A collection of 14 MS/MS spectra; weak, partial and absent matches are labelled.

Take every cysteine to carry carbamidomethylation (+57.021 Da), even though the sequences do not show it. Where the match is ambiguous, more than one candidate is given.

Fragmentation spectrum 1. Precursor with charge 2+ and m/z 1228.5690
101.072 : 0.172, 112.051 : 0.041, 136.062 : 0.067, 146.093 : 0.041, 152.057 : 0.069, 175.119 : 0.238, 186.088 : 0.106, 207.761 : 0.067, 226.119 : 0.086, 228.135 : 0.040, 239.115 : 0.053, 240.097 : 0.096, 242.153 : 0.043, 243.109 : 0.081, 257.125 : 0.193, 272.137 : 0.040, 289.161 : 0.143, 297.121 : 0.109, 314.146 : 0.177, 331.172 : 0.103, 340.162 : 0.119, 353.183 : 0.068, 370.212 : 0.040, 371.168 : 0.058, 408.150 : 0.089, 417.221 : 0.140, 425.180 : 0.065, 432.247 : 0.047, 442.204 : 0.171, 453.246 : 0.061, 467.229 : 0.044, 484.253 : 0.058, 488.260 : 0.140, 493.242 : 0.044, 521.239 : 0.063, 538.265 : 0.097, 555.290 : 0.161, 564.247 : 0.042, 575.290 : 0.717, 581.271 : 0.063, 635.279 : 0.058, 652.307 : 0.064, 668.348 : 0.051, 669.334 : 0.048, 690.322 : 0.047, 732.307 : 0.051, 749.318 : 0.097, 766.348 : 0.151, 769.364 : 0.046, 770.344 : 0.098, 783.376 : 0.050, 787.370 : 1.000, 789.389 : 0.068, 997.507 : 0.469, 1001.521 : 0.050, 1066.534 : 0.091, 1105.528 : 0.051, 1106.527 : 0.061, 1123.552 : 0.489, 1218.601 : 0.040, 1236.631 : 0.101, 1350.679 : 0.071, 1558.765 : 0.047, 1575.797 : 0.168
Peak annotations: y1 175.119; y2 289.161; y3 417.221; y4 488.260; y5 575.290; y6 690.322; y7 787.370; y9 997.507; b2 186.088; b3 314.146; b4 442.204; b5 555.290; b6 669.334; b7 783.376; y2-NH3 272.137; y7-H2O 769.364; y7-NH3 770.344; y10-H3PO4 1066.534; y11-H3PO4 1123.552; y12-H3PO4 1236.631; y13-H3PO4 1350.679; y15-H3PO4 1575.797; b3-NH3 297.121; b4-NH3 425.180; b5-NH3 538.265; b6-NH3 652.307; b7-NH3 766.348; int PQ 226.119; int LN 228.135; int NQ 243.109; int QQ 257.125; int NPQ 340.162; int QQL 370.212; int NQQ 371.168; int PQNI 453.246; int NQQL 484.253; immonium Q 101.072
Possible sequences:
1) ANQQLNNPQNIGS(+79.97)PLPDSAQNR: 99%
Chemical formula: C97H159N34O39P; Theoretical neutral mass: 2455.1241 Da; Intensity explained: 79%; Bond coverage: 14 of 21; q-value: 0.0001; Order not shown by the fragments: A1-N2, P8-S13, P14-L15

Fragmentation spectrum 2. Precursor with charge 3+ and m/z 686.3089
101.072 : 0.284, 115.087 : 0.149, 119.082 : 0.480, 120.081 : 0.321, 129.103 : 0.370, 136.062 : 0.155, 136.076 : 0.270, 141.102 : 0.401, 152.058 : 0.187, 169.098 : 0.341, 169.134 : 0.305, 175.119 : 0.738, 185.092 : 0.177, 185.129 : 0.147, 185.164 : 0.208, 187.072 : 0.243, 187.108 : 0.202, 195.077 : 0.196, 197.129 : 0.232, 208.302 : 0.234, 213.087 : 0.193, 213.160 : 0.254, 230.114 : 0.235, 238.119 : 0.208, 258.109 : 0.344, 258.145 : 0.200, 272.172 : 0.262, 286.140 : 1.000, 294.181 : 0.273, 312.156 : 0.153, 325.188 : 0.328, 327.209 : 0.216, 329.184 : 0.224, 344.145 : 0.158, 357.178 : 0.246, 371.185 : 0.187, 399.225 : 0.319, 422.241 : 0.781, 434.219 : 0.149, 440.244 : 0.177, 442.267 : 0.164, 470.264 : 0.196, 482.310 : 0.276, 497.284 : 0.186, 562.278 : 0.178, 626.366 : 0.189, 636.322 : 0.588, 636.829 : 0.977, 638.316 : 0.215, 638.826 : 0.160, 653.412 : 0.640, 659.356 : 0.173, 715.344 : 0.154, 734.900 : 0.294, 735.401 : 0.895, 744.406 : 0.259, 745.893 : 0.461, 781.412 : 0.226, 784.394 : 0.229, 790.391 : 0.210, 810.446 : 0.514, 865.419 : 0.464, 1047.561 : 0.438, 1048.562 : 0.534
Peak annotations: y1 175.119; y3 434.219; y4 562.278; y6 790.391; b2 230.114; y13-H3PO4²⁺ 715.344; y16-H3PO4²⁺ 865.419; b2-NH3 213.087; immonium Q 101.072
Possible sequences:
1) TQSGRPS(+79.97)LGSTDDLQQMR: 55%
2) TQS(+79.97)GRPSLGSTDDLQQMR: 25%
3) TQSGRPSLGS(+79.97)TDDLQQMR: 10%

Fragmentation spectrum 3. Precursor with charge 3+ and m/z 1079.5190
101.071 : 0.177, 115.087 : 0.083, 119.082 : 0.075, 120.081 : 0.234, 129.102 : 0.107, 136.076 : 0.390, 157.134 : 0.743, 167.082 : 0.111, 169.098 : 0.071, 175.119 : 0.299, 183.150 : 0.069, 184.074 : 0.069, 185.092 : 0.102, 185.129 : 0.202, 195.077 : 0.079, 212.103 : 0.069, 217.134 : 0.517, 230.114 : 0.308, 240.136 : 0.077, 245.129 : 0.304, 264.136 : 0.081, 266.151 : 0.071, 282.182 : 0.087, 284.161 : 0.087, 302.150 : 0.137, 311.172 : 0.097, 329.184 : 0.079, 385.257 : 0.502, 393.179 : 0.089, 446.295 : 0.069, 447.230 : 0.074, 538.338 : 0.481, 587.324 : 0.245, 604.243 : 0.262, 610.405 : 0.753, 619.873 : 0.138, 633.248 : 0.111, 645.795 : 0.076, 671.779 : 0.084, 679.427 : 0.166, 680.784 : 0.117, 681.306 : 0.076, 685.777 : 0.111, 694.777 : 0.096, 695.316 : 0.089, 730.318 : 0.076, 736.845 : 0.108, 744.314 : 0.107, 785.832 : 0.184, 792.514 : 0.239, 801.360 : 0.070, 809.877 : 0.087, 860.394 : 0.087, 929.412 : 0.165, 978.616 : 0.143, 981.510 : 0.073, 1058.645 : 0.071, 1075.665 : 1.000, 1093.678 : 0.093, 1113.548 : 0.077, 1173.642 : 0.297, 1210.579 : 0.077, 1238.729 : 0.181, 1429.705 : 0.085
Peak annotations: y1 175.119; y3 385.257; y5 610.405; y10 1173.642; y10²⁺ 587.324; b2 185.129; b3 282.182; y6-H3PO4 679.427; y7-H3PO4 792.514; y8-H3PO4²⁺ 446.295; y9-H3PO4 978.616; y10-H3PO4 1075.665; y10-H3PO4²⁺ 538.338; y11-H3PO4 1238.729; y11-H3PO4²⁺ 619.873; a2 157.134; int PS-H2O 167.082; int PS 185.092; int TQ-H2O 212.103; int PF-CO 217.134; int TQ 230.114; int PF 245.129; int PSV-H2O 266.151; int PSV 284.161; int PFG 302.150; int VTQ-H2O 311.172; int VTQ 329.184; int TQY 393.179; immonium Q 101.071; immonium F 120.081; immonium Y 136.076
Possible sequences:
1) ALPFGSEDARS(+79.97)PTYVTQYPSVLS(+79.97)PKPLR: 55%
2) ALPFGS(+79.97)EDARSPTYVTQYPSVLS(+79.97)PKPLR: 15%
3) ALPFGSEDARSPTYVT(+79.97)QYPSVLS(+79.97)PKPLR: 5%
4) ALPFGSEDARSPT(+79.97)YVTQYPSVLS(+79.97)PKPLR: 5%

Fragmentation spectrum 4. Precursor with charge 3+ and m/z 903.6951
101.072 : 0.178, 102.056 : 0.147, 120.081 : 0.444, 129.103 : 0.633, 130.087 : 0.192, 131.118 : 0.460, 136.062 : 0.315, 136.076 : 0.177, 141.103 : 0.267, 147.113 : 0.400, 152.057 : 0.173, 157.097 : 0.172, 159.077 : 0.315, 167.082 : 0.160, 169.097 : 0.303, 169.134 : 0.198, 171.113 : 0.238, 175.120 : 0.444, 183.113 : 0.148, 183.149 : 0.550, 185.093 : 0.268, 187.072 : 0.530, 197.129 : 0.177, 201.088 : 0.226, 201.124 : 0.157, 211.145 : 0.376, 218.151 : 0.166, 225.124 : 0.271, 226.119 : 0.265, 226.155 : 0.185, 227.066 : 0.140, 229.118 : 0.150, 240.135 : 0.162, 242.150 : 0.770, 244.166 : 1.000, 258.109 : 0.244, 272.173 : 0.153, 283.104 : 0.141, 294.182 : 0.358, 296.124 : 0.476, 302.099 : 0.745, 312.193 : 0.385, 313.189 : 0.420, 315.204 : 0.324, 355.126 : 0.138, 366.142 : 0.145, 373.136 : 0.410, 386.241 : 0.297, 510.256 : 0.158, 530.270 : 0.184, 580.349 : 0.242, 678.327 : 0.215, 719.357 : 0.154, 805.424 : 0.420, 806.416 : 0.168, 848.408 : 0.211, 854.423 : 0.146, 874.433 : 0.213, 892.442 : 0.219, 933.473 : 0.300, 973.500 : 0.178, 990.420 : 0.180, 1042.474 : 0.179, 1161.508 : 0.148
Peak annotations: y1 147.113; y2 218.151; y6 719.357; y7 848.408; b2 242.150; b3 313.189; y1-H2O 129.103; y1-NH3 130.087; y2-NH3 201.124; y10-H3PO4 1161.508; b2-NH3 225.124; immonium Q 101.072; immonium E 102.056; immonium F 120.081
Possible sequences:
1) LQAVEDQEM(+15.99)QDFDS(+79.97)EEDEEKAK: 90%
Chemical formula: C107H166N27O51PS; Theoretical neutral mass: 2708.0684 Da; Intensity explained: 23%; Bond coverage: 6 of 21; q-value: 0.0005; Order not shown by the fragments: L1-Q2, V4-E15, D17-K20

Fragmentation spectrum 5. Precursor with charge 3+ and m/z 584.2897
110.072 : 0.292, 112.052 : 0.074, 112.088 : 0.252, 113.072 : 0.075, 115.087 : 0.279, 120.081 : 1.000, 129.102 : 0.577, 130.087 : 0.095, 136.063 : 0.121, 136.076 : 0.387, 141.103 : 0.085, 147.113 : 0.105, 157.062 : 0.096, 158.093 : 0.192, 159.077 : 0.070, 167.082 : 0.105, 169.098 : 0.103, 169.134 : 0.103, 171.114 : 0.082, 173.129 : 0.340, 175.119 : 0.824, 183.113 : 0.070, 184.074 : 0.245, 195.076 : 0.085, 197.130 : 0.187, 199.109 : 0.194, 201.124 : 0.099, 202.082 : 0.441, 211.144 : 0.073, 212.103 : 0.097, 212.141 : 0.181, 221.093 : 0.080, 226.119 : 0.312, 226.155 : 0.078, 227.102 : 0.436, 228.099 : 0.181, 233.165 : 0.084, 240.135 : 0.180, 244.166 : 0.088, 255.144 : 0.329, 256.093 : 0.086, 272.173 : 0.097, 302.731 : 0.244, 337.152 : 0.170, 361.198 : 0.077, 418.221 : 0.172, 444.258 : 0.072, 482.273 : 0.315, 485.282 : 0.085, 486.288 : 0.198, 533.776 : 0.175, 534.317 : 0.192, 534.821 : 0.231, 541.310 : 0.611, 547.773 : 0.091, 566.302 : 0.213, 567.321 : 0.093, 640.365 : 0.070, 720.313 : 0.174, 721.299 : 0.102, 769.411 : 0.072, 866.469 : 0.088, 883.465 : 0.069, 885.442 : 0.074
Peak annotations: y1 175.119; y2 272.173; y4 444.258; y5 541.310; y6 640.365; y7 769.411; y8 866.469; y1-NH3 158.093; y2-NH3 255.144; b6-H2O 720.313; b6-NH3 721.299; immonium R-NH3 112.088; immonium F 120.081
Possible sequences:
1) RAS(+79.97)LETFPEVPATPR: 65%
2) RASLET(+79.97)FPEVPATPR: 35%

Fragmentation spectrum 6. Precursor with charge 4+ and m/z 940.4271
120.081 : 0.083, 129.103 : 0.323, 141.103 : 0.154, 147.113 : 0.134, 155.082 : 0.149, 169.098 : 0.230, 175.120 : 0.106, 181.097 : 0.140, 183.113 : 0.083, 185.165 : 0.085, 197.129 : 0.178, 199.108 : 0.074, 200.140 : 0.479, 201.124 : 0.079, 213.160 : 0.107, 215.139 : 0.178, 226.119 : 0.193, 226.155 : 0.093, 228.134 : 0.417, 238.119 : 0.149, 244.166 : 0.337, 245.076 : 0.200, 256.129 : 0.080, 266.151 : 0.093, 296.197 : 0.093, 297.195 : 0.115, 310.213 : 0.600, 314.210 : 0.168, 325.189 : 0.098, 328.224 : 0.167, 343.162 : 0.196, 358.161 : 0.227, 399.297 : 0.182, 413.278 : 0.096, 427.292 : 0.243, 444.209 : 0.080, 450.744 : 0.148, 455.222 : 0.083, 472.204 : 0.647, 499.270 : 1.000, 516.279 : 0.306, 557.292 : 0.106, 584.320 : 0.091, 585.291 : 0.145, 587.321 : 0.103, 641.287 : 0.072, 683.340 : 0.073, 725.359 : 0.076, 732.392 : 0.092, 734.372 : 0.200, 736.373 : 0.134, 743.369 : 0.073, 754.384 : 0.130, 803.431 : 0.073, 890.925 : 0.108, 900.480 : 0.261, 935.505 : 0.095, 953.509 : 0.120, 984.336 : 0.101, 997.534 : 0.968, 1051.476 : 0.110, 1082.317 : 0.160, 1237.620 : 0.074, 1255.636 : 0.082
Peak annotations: y1 147.113; y2 244.166; y8 732.392; y9 803.431; y10 900.480; y10²⁺ 450.744; y11 997.534; y11²⁺ 499.270; b2 228.134; b3 343.162; b4 472.204; b5 585.291; y1-H2O 129.103; y2-H2O 226.155; y3-H2O 297.195; y6-NH3 557.292; a2 200.140; a4 444.209; int PA-CO 141.103; int GP 155.082; int PA 169.098; int PT-H2O 181.097; int PT 199.108; int GPA 226.119; int TGP-H2O 238.119; int DE 245.076; int TGP 256.129; int APP 266.151; int GPAV 325.189; int IDE 358.161
Possible sequences:
1) NIDEIPLEDS(+79.97)DDDDIGPAVGSSTGPTAPPASAASTAPK: 35%
2) NIDEIPLEDSDDDDIGPAVGSS(+79.97)TGPTAPPASAASTAPK: 20%
3) NIDEIPLEDSDDDDIGPAVGS(+79.97)STGPTAPPASAASTAPK: 15%
4) NIDEIPLEDSDDDDIGPAVGSST(+79.97)GPTAPPASAASTAPK: 15%

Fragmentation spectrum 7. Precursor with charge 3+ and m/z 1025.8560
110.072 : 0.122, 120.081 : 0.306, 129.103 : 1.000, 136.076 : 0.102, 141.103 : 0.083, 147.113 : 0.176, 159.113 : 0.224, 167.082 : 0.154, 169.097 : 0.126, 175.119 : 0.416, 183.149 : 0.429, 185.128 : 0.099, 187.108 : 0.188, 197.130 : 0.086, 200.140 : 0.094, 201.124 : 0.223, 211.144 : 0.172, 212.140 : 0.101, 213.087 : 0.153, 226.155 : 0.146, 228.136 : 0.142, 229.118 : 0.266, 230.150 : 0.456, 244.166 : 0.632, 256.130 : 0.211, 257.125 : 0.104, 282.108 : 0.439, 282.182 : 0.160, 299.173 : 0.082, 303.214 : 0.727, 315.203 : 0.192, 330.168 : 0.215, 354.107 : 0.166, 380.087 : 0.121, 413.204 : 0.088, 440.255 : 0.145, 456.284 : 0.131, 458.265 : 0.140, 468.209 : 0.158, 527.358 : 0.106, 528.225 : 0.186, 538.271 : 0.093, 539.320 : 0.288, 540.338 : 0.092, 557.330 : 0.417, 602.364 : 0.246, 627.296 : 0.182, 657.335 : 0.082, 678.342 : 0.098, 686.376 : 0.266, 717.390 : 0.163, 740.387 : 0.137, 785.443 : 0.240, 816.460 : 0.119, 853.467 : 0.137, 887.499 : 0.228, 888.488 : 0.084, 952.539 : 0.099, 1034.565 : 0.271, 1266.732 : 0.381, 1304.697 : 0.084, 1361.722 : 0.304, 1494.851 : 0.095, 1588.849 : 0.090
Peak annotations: y1 175.119; y2 303.214; y5 602.364; y6 717.390; y7 816.460; y8 887.499; y9 1034.565; y12 1304.697; y13 1361.722; y15 1588.849; b2 187.108; b3 354.107; b2-H2O 169.097; b3-H3PO4 256.130; b5-H3PO4 468.209; b7-H3PO4 678.342; a2 159.113; int IGG 228.136; int AAN 257.125; int PIA 282.182; int ALN 299.173; int S(+79.97)PD 380.087; immonium F 120.081
Possible sequences:
1) SVS(+79.97)PDPIAANASLALNIGGNVFAVDALDKR: 70%
2) S(+79.97)VSPDPIAANASLALNIGGNVFAVDALDKR: 15%

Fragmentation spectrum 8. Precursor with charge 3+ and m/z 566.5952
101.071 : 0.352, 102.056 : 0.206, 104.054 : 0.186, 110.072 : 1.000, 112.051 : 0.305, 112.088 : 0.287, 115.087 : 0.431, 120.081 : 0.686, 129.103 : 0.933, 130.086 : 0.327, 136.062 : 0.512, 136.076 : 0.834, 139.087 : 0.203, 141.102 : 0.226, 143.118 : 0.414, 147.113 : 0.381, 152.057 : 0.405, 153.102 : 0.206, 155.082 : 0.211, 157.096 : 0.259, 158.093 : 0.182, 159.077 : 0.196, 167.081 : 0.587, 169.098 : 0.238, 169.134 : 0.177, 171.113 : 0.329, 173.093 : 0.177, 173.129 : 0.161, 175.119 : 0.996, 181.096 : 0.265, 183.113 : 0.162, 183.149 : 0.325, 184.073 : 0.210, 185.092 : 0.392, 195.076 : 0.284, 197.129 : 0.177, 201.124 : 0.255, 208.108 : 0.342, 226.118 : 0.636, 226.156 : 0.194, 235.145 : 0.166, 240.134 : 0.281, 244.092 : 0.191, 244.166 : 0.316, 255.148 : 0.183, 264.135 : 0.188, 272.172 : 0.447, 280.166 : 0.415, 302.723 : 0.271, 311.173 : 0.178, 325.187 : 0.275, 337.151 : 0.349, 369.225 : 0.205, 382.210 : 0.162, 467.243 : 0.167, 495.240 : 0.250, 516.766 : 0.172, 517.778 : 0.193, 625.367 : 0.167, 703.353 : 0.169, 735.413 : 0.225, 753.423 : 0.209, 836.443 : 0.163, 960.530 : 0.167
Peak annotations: y1 147.113; y6 735.413; y8 960.530; b2 185.092; y1-H2O 129.103; y1-NH3 130.086; y2-NH3 201.124; b2-H2O 167.081; a2 157.096; immonium Q 101.071; immonium M 104.054; immonium R-NH3 112.088; immonium Y 136.076
Possible sequences:
1) SPS(+79.97)PMSAPQYTRPAK: 55%
2) SPSPMS(+79.97)APQYTRPAK: 15%
3) S(+79.97)PSPMSAPQYTRPAK: 15%

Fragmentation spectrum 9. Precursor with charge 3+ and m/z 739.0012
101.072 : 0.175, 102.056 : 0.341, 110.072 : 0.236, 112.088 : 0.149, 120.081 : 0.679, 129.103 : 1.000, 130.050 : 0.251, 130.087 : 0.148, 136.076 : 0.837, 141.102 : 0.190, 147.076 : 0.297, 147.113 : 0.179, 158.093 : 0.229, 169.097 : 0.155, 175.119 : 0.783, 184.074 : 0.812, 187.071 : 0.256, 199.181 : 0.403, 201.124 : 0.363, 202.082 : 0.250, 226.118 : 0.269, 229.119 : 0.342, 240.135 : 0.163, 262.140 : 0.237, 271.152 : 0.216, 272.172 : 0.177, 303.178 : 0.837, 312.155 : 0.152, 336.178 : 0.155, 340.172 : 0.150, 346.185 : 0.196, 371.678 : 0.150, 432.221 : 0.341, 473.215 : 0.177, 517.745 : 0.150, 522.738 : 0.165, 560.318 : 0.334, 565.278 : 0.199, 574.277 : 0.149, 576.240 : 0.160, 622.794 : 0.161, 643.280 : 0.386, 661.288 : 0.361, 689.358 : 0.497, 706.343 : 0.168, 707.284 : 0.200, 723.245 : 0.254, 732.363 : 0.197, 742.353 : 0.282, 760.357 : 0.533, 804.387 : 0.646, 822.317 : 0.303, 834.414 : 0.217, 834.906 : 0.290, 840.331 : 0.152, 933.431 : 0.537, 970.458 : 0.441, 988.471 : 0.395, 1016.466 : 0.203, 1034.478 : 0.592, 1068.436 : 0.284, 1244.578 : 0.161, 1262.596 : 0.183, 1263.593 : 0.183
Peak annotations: y1 175.119; y2 303.178; y3 432.221; y4 560.318; y5 689.358; y6 804.387; y7 933.431; y8 1034.478; y8²⁺ 517.745; y9²⁺ 574.277; y10 1262.596; b2 271.152; b4 473.215; b7 840.331; b9 1068.436; y1-NH3 158.093; y5-H2O²⁺ 336.178; y8-H2O 1016.466; y9-H2O²⁺ 565.278; y10-H2O 1244.578; y10-H2O²⁺ 622.794; b3-H2O 340.172; b6-H3PO4 643.280; b6-H2O 723.245; b7-H3PO4 742.353; b7-H2O 822.317; b7-H3PO4²⁺ 371.678; b9-H3PO4 970.458; p-H3PO4³⁺ 706.343; int NS-H2O 184.074; int LD-CO 201.124; int NS 202.082; int LD 229.119; immonium Q 101.072; immonium E 102.056; immonium R-NH3 112.088; y10 iso1 1263.593
Possible sequences:
1) RNSDT(+79.97)SVLDLTEDEKEQR: 55%
2) RNS(+79.97)DTSVLDLTEDEKEQR: 30%
3) RNSDTS(+79.97)VLDLTEDEKEQR: 10%

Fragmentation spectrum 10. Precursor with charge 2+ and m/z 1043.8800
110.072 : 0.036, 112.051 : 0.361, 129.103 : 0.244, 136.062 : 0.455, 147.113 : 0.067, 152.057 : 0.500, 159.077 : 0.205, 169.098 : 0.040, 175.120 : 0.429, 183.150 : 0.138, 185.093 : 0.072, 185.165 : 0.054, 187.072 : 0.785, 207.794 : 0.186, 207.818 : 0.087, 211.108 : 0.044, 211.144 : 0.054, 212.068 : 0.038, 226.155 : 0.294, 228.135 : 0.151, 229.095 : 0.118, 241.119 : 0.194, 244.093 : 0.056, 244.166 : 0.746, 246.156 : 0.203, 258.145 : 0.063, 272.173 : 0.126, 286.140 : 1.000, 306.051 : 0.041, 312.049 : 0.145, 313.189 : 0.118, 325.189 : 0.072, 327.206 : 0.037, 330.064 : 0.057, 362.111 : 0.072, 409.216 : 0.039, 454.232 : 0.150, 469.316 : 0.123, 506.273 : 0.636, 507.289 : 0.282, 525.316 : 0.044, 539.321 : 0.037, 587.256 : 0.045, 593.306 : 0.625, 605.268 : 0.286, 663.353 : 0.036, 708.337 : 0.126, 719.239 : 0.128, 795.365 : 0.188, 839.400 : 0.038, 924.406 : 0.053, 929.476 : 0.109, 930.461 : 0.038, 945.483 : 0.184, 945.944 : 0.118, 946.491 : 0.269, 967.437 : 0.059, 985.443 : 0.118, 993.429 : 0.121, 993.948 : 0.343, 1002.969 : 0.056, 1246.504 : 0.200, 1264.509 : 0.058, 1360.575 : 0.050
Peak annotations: y1 175.120; y2 246.156; y3 409.216; y4 506.273; y5 593.306; y6 708.337; y7 795.365; y8 924.406; b2 187.072; b3 286.140; y9-H3PO4 993.429; a2 159.077; a3 258.145; int VIN 327.206
Possible sequences:
1) DAVINNS(+79.97)SDS(+79.97)ESDSPYAR: 75%
2) DAVINNSS(+79.97)DS(+79.97)ESDSPYAR: 10%

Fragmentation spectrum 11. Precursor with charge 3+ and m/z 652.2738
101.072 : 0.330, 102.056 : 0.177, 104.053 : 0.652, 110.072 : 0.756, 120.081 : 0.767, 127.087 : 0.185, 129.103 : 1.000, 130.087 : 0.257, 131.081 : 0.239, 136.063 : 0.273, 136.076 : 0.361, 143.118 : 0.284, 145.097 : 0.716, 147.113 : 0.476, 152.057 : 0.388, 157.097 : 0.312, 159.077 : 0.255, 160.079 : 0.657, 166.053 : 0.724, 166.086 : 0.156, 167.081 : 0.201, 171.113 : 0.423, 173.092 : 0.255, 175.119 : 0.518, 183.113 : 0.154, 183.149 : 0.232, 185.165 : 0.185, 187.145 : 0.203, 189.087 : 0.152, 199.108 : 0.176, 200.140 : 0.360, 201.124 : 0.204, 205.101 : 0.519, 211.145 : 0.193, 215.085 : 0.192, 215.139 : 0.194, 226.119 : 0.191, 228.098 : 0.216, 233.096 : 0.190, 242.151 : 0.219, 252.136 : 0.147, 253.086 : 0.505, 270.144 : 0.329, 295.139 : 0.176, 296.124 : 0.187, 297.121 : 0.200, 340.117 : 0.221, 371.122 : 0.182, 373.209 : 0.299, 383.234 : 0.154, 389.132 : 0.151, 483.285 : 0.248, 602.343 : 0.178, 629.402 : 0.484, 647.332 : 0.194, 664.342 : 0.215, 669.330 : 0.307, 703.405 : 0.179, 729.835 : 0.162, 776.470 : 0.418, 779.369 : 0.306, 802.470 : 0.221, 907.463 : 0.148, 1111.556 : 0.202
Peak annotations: y1 175.119; y5 664.342; y6 779.369; y7 907.463; y9 1111.556; y11²⁺ 669.330; b2 233.096; b2-H2O 215.085; a2 205.101; immonium E 102.056; immonium M 104.053; immonium F 120.081
Possible sequences:
1) MTMSS(+79.97)PEGFKDENVFR: 55%
2) MTMS(+79.97)SPEGFKDENVFR: 30%

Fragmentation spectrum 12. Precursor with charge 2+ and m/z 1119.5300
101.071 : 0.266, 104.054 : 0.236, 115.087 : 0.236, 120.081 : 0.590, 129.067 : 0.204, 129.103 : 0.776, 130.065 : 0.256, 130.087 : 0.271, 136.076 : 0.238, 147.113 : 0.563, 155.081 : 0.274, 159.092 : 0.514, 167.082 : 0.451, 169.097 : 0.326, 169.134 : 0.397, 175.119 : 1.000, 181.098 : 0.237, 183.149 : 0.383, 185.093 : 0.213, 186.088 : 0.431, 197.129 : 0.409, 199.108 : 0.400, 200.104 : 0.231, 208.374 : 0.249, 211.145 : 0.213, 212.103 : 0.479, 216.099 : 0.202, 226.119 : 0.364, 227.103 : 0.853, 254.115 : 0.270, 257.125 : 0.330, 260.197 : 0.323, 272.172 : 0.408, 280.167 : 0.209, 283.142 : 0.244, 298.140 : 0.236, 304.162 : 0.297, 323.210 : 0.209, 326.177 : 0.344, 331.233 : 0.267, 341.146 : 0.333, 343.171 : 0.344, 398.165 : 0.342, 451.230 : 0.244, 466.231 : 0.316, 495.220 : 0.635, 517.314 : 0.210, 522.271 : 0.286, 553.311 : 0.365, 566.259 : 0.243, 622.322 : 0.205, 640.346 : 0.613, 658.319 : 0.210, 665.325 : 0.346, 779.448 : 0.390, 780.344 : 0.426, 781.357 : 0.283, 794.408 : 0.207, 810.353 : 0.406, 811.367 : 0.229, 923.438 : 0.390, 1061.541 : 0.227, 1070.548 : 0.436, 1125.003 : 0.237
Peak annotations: y1 147.113; y2 260.197; y3 331.233; y4 517.314; b3 343.171; b5 553.311; b6 640.346; b8 794.408; y1-H2O 129.103; y1-NH3 130.087; b6-H2O 622.322; p-H3PO4²⁺ 1070.548; immonium F 120.081; immonium W 159.092
Possible sequences:
1) RGEPISPGPSS(+79.97)APSSFSWAIK: 40%
2) RGEPISPGPS(+79.97)SAPSSFSWAIK: 15%
3) RGEPISPGPSSAPSSFS(+79.97)WAIK: 10%
4) RGEPISPGPSSAPSS(+79.97)FSWAIK: 10%

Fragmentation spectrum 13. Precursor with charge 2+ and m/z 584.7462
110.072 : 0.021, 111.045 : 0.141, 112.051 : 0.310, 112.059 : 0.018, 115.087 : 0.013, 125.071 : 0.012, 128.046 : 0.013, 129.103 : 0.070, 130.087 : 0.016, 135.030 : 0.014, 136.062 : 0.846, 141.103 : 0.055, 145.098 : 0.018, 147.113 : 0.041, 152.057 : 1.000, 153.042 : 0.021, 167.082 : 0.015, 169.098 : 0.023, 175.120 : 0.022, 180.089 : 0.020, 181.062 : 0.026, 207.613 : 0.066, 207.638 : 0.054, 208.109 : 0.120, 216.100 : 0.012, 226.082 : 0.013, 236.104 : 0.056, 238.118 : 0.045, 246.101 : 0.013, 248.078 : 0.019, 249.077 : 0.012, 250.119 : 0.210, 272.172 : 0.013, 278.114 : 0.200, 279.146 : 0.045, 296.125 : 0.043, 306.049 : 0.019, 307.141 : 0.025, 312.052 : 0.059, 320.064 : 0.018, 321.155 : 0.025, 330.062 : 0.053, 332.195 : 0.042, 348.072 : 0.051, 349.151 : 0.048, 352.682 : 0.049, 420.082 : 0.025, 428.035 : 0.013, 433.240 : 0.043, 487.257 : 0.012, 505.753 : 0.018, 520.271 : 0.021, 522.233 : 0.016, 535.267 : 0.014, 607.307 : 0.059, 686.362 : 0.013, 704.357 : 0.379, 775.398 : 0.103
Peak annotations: y1 147.113; y4 332.195; y5 433.240; y6 520.271; y7 607.307; y8 704.357; y8²⁺ 352.682; y9 775.398; y1-H2O 129.103; y1-NH3 130.087; b3-H3PO4 296.125
Possible sequences:
1) (+42.01)-SS(+79.97)PAPSSTGGAK: 85%
2) (+42.01)-S(+79.97)SPAPSSTGGAK: 15%
Chemical formula: C44H74N13O22P; Theoretical neutral mass: 1167.4809 Da; Intensity explained: 18%; Bond coverage: 7 of 11; Order not shown by the fragments: S1-P3, G9-A11

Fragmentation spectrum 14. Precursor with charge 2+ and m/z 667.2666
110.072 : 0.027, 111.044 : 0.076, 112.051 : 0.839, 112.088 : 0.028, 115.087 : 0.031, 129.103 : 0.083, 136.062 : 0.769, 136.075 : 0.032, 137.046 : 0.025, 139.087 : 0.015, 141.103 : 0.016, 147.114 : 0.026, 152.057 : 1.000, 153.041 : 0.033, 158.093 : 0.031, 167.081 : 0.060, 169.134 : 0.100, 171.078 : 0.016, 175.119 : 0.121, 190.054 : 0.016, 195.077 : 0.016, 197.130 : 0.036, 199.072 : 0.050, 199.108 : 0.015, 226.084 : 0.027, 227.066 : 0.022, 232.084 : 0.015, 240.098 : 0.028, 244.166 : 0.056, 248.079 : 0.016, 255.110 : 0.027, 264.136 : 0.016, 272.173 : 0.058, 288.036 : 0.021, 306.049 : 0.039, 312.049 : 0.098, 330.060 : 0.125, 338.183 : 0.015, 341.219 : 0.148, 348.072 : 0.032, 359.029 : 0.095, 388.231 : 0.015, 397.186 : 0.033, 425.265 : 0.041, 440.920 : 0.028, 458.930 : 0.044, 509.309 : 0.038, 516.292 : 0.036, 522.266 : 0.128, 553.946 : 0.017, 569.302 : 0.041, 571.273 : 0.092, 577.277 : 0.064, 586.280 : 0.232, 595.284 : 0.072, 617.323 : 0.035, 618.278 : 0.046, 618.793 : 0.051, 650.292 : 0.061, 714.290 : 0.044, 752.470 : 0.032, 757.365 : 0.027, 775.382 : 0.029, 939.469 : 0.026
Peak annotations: y1 175.119; y2 338.183; y4 522.266; b1 190.054; y1-NH3 158.093; y7-H3PO4 775.382; b3-CH4SO 397.186; b6-H3PO4 714.290; p-H3PO4²⁺ 618.278; immonium R-NH3 112.088; immonium Y 136.075
Possible sequences:
1) (+42.01)-M(+15.99)DRPSS(+79.97)PSYR: 75%
2) (+42.01)-M(+15.99)DRPS(+79.97)SPSYR: 15%

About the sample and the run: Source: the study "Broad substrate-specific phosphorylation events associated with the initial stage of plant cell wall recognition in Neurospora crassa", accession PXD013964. Organism(s): Neurospora crassa. The peptides come from proteins digested with trypsin. Mass spectrometer: Q Exactive.